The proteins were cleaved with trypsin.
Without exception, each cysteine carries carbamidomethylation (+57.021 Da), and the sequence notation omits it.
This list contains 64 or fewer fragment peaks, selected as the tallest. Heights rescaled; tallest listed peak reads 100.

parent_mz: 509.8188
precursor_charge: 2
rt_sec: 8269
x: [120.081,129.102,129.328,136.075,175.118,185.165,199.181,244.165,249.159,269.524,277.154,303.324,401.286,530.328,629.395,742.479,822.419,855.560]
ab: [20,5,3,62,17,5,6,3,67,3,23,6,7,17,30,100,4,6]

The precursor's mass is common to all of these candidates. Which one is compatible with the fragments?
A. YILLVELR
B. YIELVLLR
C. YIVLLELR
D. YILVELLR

D (YILVELLR). Totals of matched b and y ions: 5 for A, 5 for B, 5 for C and 7 for D.

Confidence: very strong
Annotation:
ion	m/z
imm Y	136.075
y1	175.118
a2	249.159
b2	277.154
y3	401.286
y4	530.328
y5	629.395
y6	742.479
y7	855.560